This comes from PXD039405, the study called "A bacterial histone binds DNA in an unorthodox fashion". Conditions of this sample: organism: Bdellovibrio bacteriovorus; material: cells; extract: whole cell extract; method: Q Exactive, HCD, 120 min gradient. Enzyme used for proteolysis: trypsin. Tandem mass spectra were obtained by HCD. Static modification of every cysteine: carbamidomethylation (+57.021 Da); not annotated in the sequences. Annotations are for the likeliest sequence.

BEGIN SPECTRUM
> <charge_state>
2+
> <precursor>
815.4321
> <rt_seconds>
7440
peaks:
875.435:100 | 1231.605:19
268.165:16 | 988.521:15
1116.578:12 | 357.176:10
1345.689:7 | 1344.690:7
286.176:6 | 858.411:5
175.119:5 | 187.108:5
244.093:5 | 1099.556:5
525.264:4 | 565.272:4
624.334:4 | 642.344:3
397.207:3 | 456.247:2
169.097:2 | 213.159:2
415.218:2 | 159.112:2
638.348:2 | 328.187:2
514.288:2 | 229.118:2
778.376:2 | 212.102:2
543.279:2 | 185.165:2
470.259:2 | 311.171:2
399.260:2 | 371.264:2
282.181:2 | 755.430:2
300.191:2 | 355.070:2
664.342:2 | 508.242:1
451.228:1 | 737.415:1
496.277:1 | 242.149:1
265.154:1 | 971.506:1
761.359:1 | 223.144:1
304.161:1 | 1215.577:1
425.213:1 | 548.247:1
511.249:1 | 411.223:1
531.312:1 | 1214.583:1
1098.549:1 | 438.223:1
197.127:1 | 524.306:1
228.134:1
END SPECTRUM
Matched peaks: 175.119 (y(1)) | 304.161 (y(2)) | 451.228 (y(3)) | 565.272 (y(4)) | 664.342 (y(5)) | 778.376 (y(6)) | 875.435 (y(7)) | 438.223 (y(7)++) | 988.521 (y(8)) | 1116.578 (y(9)) | 1231.605 (y(10)) | 1344.690 (y(11)) | 187.108 (b(2)) | 286.176 (b(3)) | 399.260 (b(4)) | 514.288 (b(5)) | 642.344 (b(6)) | 755.430 (b(7)) | 548.247 (y(4)-NH3) | 761.359 (y(6)-NH3) | 858.411 (y(7)-NH3) | 1099.556 (y(9)-NH3) | 1214.583 (y(10)-NH3) | 169.097 (b(2)-H2O) | 268.165 (b(3)-H2O) | 496.277 (b(5)-H2O) | 624.334 (b(6)-H2O) | 737.415 (b(7)-H2O) | 159.112 (a(2)) | 371.264 (a(4)) | 185.165 (internal-VL-CO) | 212.102 (internal-PN) | 213.159 (internal-VL) | 229.118 (internal-LD) | 242.149 (internal-QI) | 244.093 (internal-DQ) | 282.181 (internal-SVL-H2O) | 300.191 (internal-SVL) | 311.171 (internal-PNV) | 328.187 (internal-VLD) | 357.176 (internal-LDQ) | 415.218 (internal-SVLD) | 425.213 (internal-PNVN) | 456.247 (internal-VLDQ) | 470.259 (internal-LDQI) | 1215.577 (y(10)-NH3 13C) | 1345.689 (y(11) 13C)
Rank 1: VSVLDQIPNVNFER
Match confidence: 99%
Mods: none
Elemental formula: C72H116N20O23
Mass error: -1.6 ppm
Cleavages seen: 12 of 13
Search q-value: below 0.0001
Source protein: Pilus assembly protein PilM (B9G79_10940, A0A1Z3N9A0)
Location: 322-335
Measured neutral mass: 1628.850 Da